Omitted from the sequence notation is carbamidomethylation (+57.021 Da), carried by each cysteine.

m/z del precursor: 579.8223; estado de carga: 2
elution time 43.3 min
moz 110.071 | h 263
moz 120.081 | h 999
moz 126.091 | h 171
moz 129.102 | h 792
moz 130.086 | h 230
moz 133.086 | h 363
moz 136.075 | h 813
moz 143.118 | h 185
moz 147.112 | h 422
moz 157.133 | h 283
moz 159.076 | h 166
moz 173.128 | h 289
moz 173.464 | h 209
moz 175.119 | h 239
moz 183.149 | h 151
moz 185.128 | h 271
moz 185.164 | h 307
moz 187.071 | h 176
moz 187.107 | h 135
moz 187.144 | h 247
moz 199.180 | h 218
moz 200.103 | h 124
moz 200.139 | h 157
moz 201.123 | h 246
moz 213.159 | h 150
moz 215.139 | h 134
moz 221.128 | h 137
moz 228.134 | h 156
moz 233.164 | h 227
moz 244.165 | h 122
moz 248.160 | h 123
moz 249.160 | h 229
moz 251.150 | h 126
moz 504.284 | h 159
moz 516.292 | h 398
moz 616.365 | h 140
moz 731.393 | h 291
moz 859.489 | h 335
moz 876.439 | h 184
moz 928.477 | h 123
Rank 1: DALKDLLNEK, very strong
Modified residues: none
Theoretical neutral mass: 1157.6292 Da
Precursor error: +0.7 ppm
Bonds covered: 5 of 9
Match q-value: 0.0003
Measured neutral mass: 1157.630 Da
Peak assignments:
147.11,y1
616.37,y5
731.39,y6
859.49,y7
187.07,b2
129.10,y1-H2O
130.09,y1-NH3
159.08,a2

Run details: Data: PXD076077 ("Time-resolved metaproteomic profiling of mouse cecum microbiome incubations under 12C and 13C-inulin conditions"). Peptides were produced with trypsin as the protease. The peptide ions were fragmented by HCD; the mass spectrometer was Orbitrap Fusion.